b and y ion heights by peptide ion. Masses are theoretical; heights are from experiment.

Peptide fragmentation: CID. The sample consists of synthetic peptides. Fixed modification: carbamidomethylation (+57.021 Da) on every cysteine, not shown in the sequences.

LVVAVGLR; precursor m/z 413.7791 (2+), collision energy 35
213.16 46 b(2)
258.17 2 y(5)^2
288.20 1 y(2)
307.70 8 y(6)^2
312.23 17 b(3)
345.22 29 y(3)
357.24 3 y(7)^2
383.27 14 b(4)
444.29 21 y(4)
482.33 24 b(5)
515.33 26 y(5)
539.36 1 b(6)
614.40 100 y(6)
652.44 2 b(7)
713.47 2 y(7)

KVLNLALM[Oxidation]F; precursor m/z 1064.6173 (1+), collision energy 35
313.12 2 y(2)
341.25 3 b(3)
426.21 3 y(3)
455.30 3 b(4)
497.24 4 y(4)
568.38 20 b(5)
610.33 4 y(5)
639.42 36 b(6)
724.37 16 y(6)
752.50 100 b(7)
837.45 8 y(7)
899.54 54 b(8)
936.52 3 y(8)

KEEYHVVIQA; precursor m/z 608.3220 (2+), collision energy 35
218.11 7 y(2)
331.20 8 y(3)
387.19 1 b(3)
393.69 3 b(6)^2
430.27 3 y(4)
443.23 10 b(7)^2
499.77 17 b(8)^2
529.33 3 y(5)
544.27 1 y(9)^2
550.25 11 b(4)
563.80 100 b(9)^2
666.39 4 y(6)
687.31 8 b(5)
786.38 20 b(6)
829.46 2 y(7)
885.45 32 b(7)
958.50 1 y(8)
998.53 39 b(8)
1087.54 4 y(9)

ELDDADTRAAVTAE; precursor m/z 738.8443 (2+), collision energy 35
219.10 4 y(2)
320.15 30 y(3)
358.16 2 b(3)
419.21 16 y(4)
458.70 1 b(8)^2
473.19 3 b(4)
490.25 2 y(5)
494.22 7 b(9)^2
529.74 6 b(10)^2
544.22 2 b(5)
560.27 2 y(11)^2
561.29 5 y(6)
579.28 12 b(11)^2
617.78 3 y(12)^2
629.80 34 b(12)^2
659.25 6 b(6)
665.32 36 b(13)^2
674.32 6 y(13)^2
717.39 6 y(7)
760.30 2 b(7)
818.44 8 y(8)
916.40 9 b(8)
933.46 8 y(9)
987.44 6 b(9)
1004.50 4 y(10)
1058.47 38 b(10)
1119.53 3 y(11)
1157.54 100 b(11)
1234.55 6 y(12)
1258.59 19 b(12)
1329.63 2 b(13)

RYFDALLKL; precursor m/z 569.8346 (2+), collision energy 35
260.20 16 y(2)
373.28 5 y(3)
486.36 1 y(4)
504.29 2 b(8)^2
557.40 19 y(5)
582.27 27 b(4)
653.30 6 b(5)
672.43 1 y(6)
766.39 36 b(6)
879.47 100 b(7)
1007.57 4 b(8)

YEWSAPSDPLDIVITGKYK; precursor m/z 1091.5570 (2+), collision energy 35
438.27 1 y(3)
479.19 4 b(3)
495.29 2 y(4)
566.22 2 b(4)
596.34 9 y(5)
623.87 1 y(11)^2
637.26 13 b(5)
709.42 9 y(6)
773.43 15 y(14)^2
808.49 11 y(7)
852.46 4 y(16)^2
921.58 19 y(8)
936.37 14 b(8)
945.50 30 y(17)^2
1010.03 3 y(18)^2
1018.50 3 b(18)^2
1036.60 5 y(9)
1146.51 1 b(10)
1246.74 71 y(11)
1261.54 6 b(11)
1361.77 4 y(12)
1374.62 3 b(12)
1448.80 4 y(13)
1473.69 3 b(13)
1545.85 100 y(14)
1586.77 2 b(14)
1616.89 8 y(15)
1703.92 4 y(16)

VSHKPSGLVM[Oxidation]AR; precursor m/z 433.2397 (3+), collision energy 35
187.11 12 b(2)
246.16 12 y(2)
303.18 3 y(5)^2
318.68 4 b(6)^2
324.17 6 b(3)
347.19 3 b(7)^2
393.19 29 y(3)
403.73 56 b(8)^2
423.73 12 y(8)^2
452.26 3 b(4)
453.26 18 b(9)^2
487.78 32 y(9)^2
492.26 35 y(4)
526.78 4 b(10)^2
556.31 100 y(10)^2
599.82 75 y(11)^2
605.34 8 y(5)
662.37 4 y(6)
693.37 1 b(7)
749.40 1 y(7)
806.45 6 b(8)
846.45 29 y(8)

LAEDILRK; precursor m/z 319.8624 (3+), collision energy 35
185.13 7 b(2)
265.19 24 y(4)^2
303.21 2 y(2)
387.23 32 y(6)^2
416.30 2 y(3)
422.75 100 y(7)^2
429.20 6 b(4)

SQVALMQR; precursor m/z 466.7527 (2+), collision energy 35
175.12 6 y(1)
216.10 63 b(2)
303.18 17 y(2)
315.17 44 b(3)
359.21 2 y(6)^2
386.20 19 b(4)
423.24 33 y(7)^2
434.22 39 y(3)
499.29 19 b(5)
547.30 31 y(4)
618.34 89 y(5)
630.33 9 b(6)
717.41 100 y(6)
758.39 7 b(7)

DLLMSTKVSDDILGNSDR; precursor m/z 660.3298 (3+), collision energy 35
229.12 5 b(2)
290.15 2 y(2)
331.17 9 y(6)^2
342.20 10 b(3)
377.18 4 y(3)
387.71 2 y(7)^2
445.22 2 y(8)^2
473.24 5 b(4)
488.26 2 b(9)^2
491.22 15 y(4)
502.74 3 y(9)^2
546.25 4 y(10)^2
548.24 100 y(5)
560.27 4 b(5)
595.79 3 y(11)^2
603.29 22 b(11)^2
710.36 2 y(13)^2
716.37 61 b(13)^2
744.88 15 b(14)^2
753.87 14 y(14)^2
774.41 2 y(7)
789.42 5 b(7)
801.91 2 b(15)^2
819.39 24 y(15)^2
845.42 5 b(16)^2
875.94 11 y(16)^2
888.49 3 b(8)
889.44 4 y(8)
902.94 2 b(17)^2
975.52 2 b(9)
1004.46 2 y(9)
1090.54 2 b(10)
1091.50 3 y(10)
1190.56 1 y(11)
1205.57 12 b(11)
1318.66 9 y(12)

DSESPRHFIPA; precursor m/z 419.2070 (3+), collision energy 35
187.11 52 y(2)
203.07 4 b(2)
300.19 1 y(3)
332.11 2 b(3)
370.71 1 y(6)^2
405.18 6 b(7)^2
462.76 5 y(8)^2
478.71 18 b(8)^2
527.28 37 y(9)^2
535.26 100 b(9)^2
570.79 4 y(10)^2
583.78 5 b(10)^2
584.32 5 y(5)

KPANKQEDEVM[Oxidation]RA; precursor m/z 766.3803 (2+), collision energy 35
393.19 2 y(3)
492.26 3 y(4)
539.33 2 b(5)
561.27 3 y(9)^2
618.29 1 y(10)^2
621.30 14 y(5)
643.81 2 b(11)^2
667.39 100 b(6)
721.86 6 b(12)^2
736.33 11 y(6)
796.43 3 b(7)
865.37 5 y(7)
911.46 11 b(8)
993.43 10 y(8)
1040.50 2 b(9)
1121.53 4 y(9)